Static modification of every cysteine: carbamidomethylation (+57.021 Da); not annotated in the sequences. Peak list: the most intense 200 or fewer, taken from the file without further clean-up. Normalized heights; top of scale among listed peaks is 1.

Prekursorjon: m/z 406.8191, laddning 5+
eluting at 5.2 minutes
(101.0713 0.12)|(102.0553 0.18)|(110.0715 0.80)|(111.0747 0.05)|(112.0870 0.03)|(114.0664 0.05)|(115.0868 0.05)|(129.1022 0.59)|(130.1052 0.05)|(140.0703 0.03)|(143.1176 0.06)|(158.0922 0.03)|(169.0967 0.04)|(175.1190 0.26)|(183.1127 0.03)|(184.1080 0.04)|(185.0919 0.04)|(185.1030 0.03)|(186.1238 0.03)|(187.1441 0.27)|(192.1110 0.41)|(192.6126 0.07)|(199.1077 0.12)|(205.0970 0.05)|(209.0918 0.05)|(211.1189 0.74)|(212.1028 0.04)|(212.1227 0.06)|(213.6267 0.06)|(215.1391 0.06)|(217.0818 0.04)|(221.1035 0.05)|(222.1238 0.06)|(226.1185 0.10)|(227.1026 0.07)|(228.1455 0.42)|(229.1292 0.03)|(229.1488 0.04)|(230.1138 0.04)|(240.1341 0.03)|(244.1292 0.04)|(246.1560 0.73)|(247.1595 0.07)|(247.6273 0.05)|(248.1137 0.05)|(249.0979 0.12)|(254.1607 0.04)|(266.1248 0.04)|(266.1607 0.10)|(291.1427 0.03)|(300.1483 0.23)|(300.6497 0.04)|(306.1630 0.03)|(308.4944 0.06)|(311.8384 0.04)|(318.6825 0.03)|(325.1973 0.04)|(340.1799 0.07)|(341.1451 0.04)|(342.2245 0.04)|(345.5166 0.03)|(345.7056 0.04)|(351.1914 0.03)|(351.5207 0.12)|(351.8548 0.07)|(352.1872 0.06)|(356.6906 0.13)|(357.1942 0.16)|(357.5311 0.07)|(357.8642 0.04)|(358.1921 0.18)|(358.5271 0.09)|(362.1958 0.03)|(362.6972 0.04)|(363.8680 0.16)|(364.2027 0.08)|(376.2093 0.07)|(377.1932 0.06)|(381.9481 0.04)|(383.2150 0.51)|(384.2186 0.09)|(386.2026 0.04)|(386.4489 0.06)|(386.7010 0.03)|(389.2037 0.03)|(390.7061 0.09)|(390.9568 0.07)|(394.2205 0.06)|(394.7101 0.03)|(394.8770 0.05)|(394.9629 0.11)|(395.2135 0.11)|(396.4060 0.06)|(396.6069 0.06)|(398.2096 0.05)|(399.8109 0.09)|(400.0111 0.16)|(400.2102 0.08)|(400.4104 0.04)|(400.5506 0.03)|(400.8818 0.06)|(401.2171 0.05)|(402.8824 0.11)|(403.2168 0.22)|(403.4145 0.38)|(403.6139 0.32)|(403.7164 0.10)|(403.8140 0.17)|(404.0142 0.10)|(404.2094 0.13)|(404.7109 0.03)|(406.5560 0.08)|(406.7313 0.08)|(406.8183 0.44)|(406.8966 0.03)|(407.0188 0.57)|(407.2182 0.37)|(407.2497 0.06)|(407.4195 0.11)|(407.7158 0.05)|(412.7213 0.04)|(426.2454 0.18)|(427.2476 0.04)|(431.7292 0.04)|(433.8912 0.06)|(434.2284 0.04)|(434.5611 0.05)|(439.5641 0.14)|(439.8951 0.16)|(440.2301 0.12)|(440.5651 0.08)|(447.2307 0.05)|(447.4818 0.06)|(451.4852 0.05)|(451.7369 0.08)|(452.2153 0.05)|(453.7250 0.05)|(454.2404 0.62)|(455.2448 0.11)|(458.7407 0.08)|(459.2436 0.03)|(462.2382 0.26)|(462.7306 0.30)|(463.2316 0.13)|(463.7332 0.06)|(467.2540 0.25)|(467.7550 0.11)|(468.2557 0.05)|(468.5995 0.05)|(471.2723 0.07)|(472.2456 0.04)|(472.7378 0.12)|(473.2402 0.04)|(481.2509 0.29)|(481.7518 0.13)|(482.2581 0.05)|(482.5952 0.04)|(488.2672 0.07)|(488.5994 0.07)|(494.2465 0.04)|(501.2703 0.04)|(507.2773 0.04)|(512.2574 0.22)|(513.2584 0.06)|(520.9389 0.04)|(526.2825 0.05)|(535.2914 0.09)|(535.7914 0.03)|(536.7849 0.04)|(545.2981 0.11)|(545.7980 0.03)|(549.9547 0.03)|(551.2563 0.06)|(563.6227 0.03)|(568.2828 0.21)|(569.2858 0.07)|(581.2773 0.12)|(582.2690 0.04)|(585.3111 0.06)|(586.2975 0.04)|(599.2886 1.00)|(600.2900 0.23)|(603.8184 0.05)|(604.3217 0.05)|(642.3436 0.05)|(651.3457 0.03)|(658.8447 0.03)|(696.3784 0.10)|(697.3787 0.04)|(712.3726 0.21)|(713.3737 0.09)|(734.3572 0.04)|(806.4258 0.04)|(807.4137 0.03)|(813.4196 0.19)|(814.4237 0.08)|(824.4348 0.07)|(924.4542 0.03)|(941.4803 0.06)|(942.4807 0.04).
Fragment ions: y1 +R (175.1190) | y2 +A (246.1560) | y3 +H (383.2150) | y3++ (192.1110) | y4 +E (512.2574) | y5 +S (599.2886) | y5++ (300.1483) | y6 +L (712.3726) | y6++ (356.6906) | y7 +T (813.4196) | y8 +Q (941.4803) | y9++ +K (535.2914) | y9+++ (357.1942) | y10++ +H (603.8184) | y10+++ (402.8824) | y12+++ +KQ (488.2672) | y13+++ +N (526.2825) | b2 +AR (228.1455) | b3 +P (325.1973) | b4 +E (454.2404) | b5 +N (568.2828) | b6 +K (696.3784) | b7 +Q (824.4348) | b7++ (412.7213) | b8++ +H (481.2509) | b9++ +K (545.2981) | b9+++ (363.8680) | b14+++ (549.9547) | y1-NH3 (158.0922) | y2-NH3 (229.1292) | y4-H2O (494.2465) | y4-H2O++ (247.6273) | y5-H2O (581.2773) | y5-H2O++ (291.1427) | y7-H2O++ (398.2096) | y8-NH3 (924.4542) | y8-H2O++ (462.2382) | y8-NH3++ (462.7306) | y11-H2O++ (658.8447) | b2-NH3 (211.1189) | b5-NH3 (551.2563) | b6-NH3++ (340.1799) | b7-H2O (806.4258) | b7-NH3 (807.4137) | b7-NH3++ (404.2094) | b8-H2O++ (472.2456) | b8-NH3++ (472.7378) | b9-NH3++ (536.7849) | a4 (426.2454) | parent-H2O^5 (403.2168) | parent-NH3^5 (403.4145) | parent^5 (406.8183) | int. TL-CO (187.1441) | int. PE-CO (199.1077) | int. PE-H2O (209.0918) | int. QT-H2O (212.1028) | int. TL (215.1391) | int. SE (217.0818) | int. PE (227.1026) | int. QT (230.1138) | int. RP (254.1607) | int. QH (266.1248) | int. HK (266.1607) | int. PEN (341.1451) | int. KQH (394.2205) | int. PENKQH (734.3572) | Q immonium (101.0713) | E immonium (102.0553) | H immonium (110.0715) | R-NH3 immonium (112.0870) | H immonium iso1 (111.0747) | y3++ iso1 (192.6126) | b2-NH3 iso1 (212.1227) | b2 iso1 (229.1488) | y2 iso1 (247.1595) | y5++ iso1 (300.6497) | y9+++ iso1 (357.5311) | y9+++ iso2 (357.8642) | b9+++ iso1 (364.2027) | y3 iso1 (384.2186) | parent-NH3^5 iso1 (403.6139) | parent-NH3^5 iso2 (403.8140) | parent-NH3^5 iso3 (404.0142) | b7-NH3++ iso1 (404.7109) | parent^5 iso1 (407.0188) | parent^5 iso2 (407.2182) | parent^5 iso3 (407.4195) | a4 iso1 (427.2476) | b4 iso1 (455.2448) | y8-NH3++ iso1 (463.2316) | y8-NH3++ iso2 (463.7332) | b8-NH3++ iso1 (473.2402) | b8++ iso1 (481.7518) | b8++ iso2 (482.2581) | y12+++ iso1 (488.5994) | y4 iso1 (513.2584) | y9++ iso1 (535.7914) | b9++ iso1 (545.7980) | b5 iso1 (569.2858) | y5 iso1 (600.2900) | y10++ iso1 (604.3217) | b6 iso1 (697.3787) | y6 iso1 (713.3737) | y7 iso1 (814.4237) | y8 iso1 (942.4807)
Rank 1: ARPENKQHKQTLSEHAR
ID confidence: 99%
Matched intensity: 71%
Bond coverage: 15 of 16
Precursor neutral mass: 2029.059 Da
Stretches of unproven order: A1-R2

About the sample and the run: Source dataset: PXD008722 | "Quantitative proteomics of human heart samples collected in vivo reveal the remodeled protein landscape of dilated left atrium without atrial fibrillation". The specimen is from Homo sapiens. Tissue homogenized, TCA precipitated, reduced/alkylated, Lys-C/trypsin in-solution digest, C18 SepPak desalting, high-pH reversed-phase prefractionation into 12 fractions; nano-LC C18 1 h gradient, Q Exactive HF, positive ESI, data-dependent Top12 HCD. The sample: material: right atrium biopsy; clinical group: mitral valve regurgitation; fraction: 6. Digestion enzyme: trypsin. Fragment ions were generated by HCD.